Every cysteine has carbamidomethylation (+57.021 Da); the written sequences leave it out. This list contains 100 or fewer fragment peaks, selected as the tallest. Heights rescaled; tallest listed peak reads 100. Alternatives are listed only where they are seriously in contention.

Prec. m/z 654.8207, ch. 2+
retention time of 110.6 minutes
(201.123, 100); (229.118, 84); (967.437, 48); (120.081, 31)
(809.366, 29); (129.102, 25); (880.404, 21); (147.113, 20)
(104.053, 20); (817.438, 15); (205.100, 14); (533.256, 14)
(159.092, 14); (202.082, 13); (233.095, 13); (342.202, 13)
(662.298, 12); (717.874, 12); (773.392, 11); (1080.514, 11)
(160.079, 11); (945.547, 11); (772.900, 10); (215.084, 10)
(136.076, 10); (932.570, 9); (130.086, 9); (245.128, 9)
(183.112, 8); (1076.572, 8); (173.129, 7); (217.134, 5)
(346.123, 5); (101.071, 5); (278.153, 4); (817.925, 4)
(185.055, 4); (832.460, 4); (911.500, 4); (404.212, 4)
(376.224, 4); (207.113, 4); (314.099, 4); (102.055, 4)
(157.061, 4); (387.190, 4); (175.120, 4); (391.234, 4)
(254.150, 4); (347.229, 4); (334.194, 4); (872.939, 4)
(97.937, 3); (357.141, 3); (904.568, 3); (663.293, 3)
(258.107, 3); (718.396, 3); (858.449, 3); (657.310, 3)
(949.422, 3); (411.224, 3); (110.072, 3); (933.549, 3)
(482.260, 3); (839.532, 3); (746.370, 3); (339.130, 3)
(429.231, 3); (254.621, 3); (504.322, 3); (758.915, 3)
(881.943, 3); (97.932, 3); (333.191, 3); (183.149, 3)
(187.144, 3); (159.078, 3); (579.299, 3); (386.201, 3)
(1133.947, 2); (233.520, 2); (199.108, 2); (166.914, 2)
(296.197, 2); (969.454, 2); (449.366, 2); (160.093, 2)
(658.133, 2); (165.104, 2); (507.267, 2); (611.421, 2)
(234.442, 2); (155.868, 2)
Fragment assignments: y_1 +K (147.113), y_3 +QE (404.212), y_4 +E (533.256), y_5 +E (662.298), y_6 +F (809.366), y_7 +A (880.404), y_8 +S (967.437), y_9 +L (1080.514), b_2 +DL (229.118), b_3 +L (342.202), b_4 +S (429.231), y_1-H2O (129.102), y_1-NH3 (130.086), y_3-H2O (386.201), y_3-NH3 (387.190), y_8-H2O (949.422), b_4-H2O (411.224), b_5-H2O (482.260), a_2 (201.123), EQ internal (258.107), Imm-Q (101.071), Imm-E (102.055), Imm-F (120.081)
Candidate: DLLSAFEEQEK (99%)
Mods: none | Formula: C57H89N13O22 | Monoisotopic mass: 1307.6245 Da | Mass error: +1.8 ppm | Explained intensity: 55% | Residues the ladder does not order: D1-L2, Q9-E10

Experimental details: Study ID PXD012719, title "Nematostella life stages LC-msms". Sampled organism(s): Nematostella vectensis. The digesting enzyme was trypsin. MS instrument: Q Exactive | fragmentation: HCD.